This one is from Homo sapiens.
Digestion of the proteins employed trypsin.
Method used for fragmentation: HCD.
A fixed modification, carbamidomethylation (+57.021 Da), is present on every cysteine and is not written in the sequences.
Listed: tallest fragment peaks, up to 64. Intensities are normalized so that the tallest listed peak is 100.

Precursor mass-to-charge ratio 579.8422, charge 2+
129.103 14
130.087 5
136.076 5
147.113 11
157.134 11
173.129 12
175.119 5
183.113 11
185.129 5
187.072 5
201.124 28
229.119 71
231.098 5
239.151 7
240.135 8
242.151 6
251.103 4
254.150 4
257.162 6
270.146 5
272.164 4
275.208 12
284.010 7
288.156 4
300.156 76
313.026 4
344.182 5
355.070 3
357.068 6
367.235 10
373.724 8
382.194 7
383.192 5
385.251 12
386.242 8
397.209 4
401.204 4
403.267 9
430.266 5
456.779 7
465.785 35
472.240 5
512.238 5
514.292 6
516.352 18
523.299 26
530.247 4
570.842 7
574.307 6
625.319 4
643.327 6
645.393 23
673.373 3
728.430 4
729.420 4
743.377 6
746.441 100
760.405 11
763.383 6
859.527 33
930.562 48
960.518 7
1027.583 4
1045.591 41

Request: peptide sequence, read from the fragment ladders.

The precursor is at m/z 579.8422, its charge is 2+, and its neutral mass is 1157.670 Da.

y ions, from the C-terminus, starting at water plus a proton (19.018):
y1 147.113: +128.095 = K
y2 275.208: +128.095 = K
y3 403.267: +128.059 = Q
y4 516.352: +113.085 = L/I
y5 645.393: +129.041 = E
y6 746.441: +101.048 = T
y7 859.527: +113.086 = L/I
y8 930.562: +71.035 = A
y9 1045.591: +115.029 = D
Going from the last y ion to the whole peptide (MH+): 113.09 = L/I

b fragments, read from the N-terminus, starting with one proton (1.007):
b2 229.119: +228.112 = tentatively D + L/I, or E + V, or M + P, order unknown
b3 300.156: +71.037 = A
b5 514.292: +214.136 = tentatively L/I + T, order unknown
b6 643.327: +129.035 = E

The peptide assignment is IDALTEIQKK, for which the calculated mass is 1157.666 Da. Note that the steps do not separate L from I.

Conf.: confident
Identified fragments: 746.44 (y6), 300.16 (b3), 229.12 (b2), 930.56 (y8), 1045.59 (y9), 465.79 (y8++), 859.53 (y7), 201.12 (a2), 523.30 (y9++), 645.39 (y5), 516.35 (y4), 129.10 (y1-H2O), 275.21 (y2), 157.13 (AL-CO internal), 147.11 (y1), 403.27 (y3), 373.72 (y6++), 386.24 (y3-NH3), 456.78 (y8-H2O++), 242.15 (IQ internal), 643.33 (b6), 514.29 (b5), 257.16 (QK internal), 185.13 (AL internal), 187.07 (DA internal), 130.09 (y1-NH3), 430.27 (y7++), 344.18 (LTE internal), 472.24 (TEIQ internal), 231.10 (TE internal), 728.43 (y6-H2O), 625.32 (b6-H2O), 729.42 (y6-NH3), 401.20 (DALT internal), 1027.58 (y9-H2O), 272.16 (a3)